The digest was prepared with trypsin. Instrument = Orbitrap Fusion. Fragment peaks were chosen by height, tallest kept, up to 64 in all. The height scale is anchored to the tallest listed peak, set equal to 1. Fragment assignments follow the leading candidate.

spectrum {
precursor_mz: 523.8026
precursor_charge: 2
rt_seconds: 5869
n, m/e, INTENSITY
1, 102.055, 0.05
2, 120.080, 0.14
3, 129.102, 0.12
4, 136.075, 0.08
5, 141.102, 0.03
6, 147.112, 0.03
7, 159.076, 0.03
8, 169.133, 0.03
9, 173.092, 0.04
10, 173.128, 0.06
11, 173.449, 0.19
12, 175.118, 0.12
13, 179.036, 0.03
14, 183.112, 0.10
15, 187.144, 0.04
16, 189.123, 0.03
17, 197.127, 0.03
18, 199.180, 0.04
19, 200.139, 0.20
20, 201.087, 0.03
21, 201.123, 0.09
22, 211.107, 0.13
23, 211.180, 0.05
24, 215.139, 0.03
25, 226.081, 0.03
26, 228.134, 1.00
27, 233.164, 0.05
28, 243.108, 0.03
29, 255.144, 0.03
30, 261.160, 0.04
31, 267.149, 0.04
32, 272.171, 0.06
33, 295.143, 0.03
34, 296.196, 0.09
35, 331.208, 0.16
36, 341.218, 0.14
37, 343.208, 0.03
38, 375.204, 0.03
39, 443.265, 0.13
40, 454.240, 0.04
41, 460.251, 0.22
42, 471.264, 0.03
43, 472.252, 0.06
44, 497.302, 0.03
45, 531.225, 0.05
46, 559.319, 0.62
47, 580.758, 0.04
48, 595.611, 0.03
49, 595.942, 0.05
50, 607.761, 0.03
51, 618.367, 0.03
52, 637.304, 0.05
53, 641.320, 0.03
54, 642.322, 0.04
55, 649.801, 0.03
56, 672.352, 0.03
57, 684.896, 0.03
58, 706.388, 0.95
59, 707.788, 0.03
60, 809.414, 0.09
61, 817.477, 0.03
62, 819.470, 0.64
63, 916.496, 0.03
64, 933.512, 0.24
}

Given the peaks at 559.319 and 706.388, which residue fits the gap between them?
The step is 147.069; phenylalanine (F) has residue mass 147.068 and matches it.

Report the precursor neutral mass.
Using (m/z − 1.00728) × 2, the mass is 1045.591 Da.

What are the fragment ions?
102.055: immonium E | 120.080: immonium F | 175.118: y1+ | 200.139: a2+ | 211.107: b2-NH3+ | 228.134: b2+ | 233.164: int IF-CO | 261.160: int IF | 331.208: y3+ | 341.218: b3+ | 375.204: int NIF | 460.251: y4+ | 471.264: b4-NH3+ | 559.319: y5+ | 706.388: y6+ | 819.470: y7+ | 933.512: y8+

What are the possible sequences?
INIFVEGVR (confidence 0.99)

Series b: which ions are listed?
b2 and b3.

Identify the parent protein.
Alkaline shock family protein YloU (ABID13_001512, A0A3E2VHU2, Enterocloster citroniae), residues 107 to 115.